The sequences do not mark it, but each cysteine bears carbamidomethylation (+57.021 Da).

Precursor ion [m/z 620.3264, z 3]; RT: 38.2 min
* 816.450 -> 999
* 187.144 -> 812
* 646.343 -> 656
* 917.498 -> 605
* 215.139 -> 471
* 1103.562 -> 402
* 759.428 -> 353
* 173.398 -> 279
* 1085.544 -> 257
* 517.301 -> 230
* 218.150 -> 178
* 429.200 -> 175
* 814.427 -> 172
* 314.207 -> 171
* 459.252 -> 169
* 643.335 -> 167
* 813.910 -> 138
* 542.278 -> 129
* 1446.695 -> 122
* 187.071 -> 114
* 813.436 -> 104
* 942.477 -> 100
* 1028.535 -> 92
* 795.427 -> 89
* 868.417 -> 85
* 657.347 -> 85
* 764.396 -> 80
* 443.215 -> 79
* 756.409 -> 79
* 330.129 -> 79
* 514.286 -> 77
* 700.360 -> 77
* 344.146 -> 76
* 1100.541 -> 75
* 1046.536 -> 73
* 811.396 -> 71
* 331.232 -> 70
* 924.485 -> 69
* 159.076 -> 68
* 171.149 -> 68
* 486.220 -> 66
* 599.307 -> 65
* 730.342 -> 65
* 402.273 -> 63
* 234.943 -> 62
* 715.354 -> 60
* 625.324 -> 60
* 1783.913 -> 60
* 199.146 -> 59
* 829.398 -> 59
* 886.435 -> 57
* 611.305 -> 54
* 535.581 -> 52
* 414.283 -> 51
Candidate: TIVVDDLGETGLEDAIAK
Estimated probability: 0.99
Mods: none; Mass error: +0.1 ppm; Matched intensity: 80%; Organism: Ferrimicrobium acidiphilum; Precursor neutral mass: 1857.957 Da; Residues the ladder does not order: T1-I2, A17-K18
Peak identities:
| m/z | ion |
|---|---|
| 159.076 | internal-TG |
| 171.149 | internal-VV-CO |
| 187.071 | internal-GE |
| 187.144 | a2 |
| 199.146 | internal-VV |
| 215.139 | b2 |
| 218.150 | y2 |
| 314.207 | b3 |
| 330.129 | internal-VDD |
| 331.232 | y3 |
| 344.146 | internal-DDL |
| 402.273 | y4 |
| 429.200 | internal-VVDD |
| 443.215 | internal-VDDL |
| 459.252 | y9²⁺ |
| 517.301 | y5 |
| 625.324 | b6-H2O |
| 643.335 | b6 |
| 646.343 | y6 |
| 756.409 | b7 |
| 759.428 | y7 |
| 795.427 | b8-H2O |
| 813.436 | b8 |
| 813.910 | y16-H2O²⁺ |
| 816.450 | y8 |
| 917.498 | y9 |
| 942.477 | b9 |
| 1028.535 | y10-H2O |
| 1046.536 | y10 |
| 1085.544 | y11-H2O |
| 1100.541 | b11 |
| 1103.562 | y11 |
| 1446.695 | y14 |

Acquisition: Origin (species): Ferrimicrobium acidiphilum DSM 19497. Conditions of this sample: run type: fraction series; strain: DSM 19497; material: cells; fraction: basic reverse phase fraction 06. Cleaved with trypsin. Spectra from Orbitrap Fusion, fragmentation method HCD.